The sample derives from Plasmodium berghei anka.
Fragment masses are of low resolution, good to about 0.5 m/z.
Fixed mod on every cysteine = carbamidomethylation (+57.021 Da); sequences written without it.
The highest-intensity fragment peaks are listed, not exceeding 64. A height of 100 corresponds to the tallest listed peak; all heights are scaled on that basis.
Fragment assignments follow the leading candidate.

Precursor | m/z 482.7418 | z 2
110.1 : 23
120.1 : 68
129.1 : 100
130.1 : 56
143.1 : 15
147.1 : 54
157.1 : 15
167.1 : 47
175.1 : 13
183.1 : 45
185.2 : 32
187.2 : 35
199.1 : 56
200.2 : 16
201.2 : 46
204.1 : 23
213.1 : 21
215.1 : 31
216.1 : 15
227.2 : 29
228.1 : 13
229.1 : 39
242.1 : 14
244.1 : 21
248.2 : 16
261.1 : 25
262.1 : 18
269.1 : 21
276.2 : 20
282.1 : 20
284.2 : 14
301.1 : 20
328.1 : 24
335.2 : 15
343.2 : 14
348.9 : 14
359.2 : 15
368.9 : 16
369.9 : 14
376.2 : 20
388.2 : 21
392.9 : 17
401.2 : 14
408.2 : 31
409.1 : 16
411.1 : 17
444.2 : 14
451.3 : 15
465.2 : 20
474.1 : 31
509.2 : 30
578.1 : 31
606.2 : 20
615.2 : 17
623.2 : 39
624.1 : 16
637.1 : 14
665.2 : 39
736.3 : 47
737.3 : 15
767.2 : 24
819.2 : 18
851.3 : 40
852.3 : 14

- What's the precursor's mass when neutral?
  That works out to 963.469 Da: (m/z − 1.00728) × 2.

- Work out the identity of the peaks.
  147.1 is y1, 248.2 is y2, 408.2 is y3, 509.2 is y4, 623.2 is y5, 736.3 is y6, 851.3 is y7, 229.1 is b2, 129.1 is y1-H2O, 201.2 is a2, 624.1 is y5 isotope, 737.3 is y6 isotope, 852.3 is y7 isotope

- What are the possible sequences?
  LDLNTCTK (very strong, 99%)

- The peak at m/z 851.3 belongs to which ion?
  The ion observed at m/z 851.3 is y7. It represents the last 7 residues (DLNTCTK), charge 1+.